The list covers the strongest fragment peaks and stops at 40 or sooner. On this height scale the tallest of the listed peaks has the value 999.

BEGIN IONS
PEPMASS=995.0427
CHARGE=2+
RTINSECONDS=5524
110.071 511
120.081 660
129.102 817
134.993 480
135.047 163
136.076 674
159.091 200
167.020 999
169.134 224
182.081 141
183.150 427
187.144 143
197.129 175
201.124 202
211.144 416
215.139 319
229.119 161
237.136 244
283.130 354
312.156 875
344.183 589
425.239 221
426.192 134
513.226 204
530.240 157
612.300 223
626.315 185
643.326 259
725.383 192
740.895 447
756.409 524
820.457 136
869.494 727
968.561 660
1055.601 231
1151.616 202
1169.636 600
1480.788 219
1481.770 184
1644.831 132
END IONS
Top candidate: SPNCKLLIVSNPVDILTY (99%)
Mods: none
Chemical formula: C90H149N21O27S
Bonds covered: 10 of 17
Species: Homo sapiens
Measured neutral mass: 1988.071 Da
Residues whose order the peaks leave open: S1-K5, P12-D14
Matched peaks: internal PVD = 312.156, b8 = 869.494, Imm-Y = 136.076, b9 = 968.561, b11 = 1169.636, b7 = 756.409, b14++ = 740.895, y2 = 283.130, b6 = 643.326, b10 = 1055.601, internal PVDI = 425.239, b14 = 1480.788, b5 = 530.240, y1 = 182.081

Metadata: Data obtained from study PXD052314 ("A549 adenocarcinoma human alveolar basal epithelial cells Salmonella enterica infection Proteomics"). Species listed for the study: Escherichia coli and Homo sapiens. Sample details: strain: A549; material: cells. The peptides went into the measurement without being digested by a protease. MS/MS on Orbitrap Exploris 480, fragmentation by HCD.